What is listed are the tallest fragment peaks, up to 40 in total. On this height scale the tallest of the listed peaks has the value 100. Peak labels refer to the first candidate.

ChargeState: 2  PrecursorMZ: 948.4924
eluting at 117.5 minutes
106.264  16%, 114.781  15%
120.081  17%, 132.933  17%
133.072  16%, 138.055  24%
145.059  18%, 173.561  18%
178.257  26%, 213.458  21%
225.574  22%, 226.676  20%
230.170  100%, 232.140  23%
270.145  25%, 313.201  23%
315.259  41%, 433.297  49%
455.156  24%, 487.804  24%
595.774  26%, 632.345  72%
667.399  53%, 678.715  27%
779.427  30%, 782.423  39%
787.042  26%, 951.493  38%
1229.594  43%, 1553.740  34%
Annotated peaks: 120.081: Imm-F; 230.170: whole tag; 315.259: a1; 433.297: y2; 632.345: b4; 667.399: y4; 779.427: b5; 782.423: y5; 951.493: b7; 1229.594: b9; 1553.740: y12
Assignment: (tmt)-LSSDFTAYDYAGK(tmt)
How sure: very high
Competing matches: -
Modified residues: a TMT 6/10/11-plex tag on the N-terminus and a TMT 6/10/11-plex tag on K13 | Molecular formula: C81[13C]8H132N16[15N]2O27 | Calculated monoisotopic mass: 1894.9718 Da | Error: -0.8 ppm | Bonds covered: 7 of 12 | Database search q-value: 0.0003 | Protein match: BTB domain-containing protein (COX7A2L, A0ABI7Z372) | Organism: Felis catus | Precursor neutral mass: 1894.970 Da

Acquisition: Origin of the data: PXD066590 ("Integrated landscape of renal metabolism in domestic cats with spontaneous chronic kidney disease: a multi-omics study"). The sample was prepared from Felis catus. Experimental condition: material: kidney medulla. Digestion was done with trypsin. What were the spectra measured on? Orbitrap Fusion Lumos.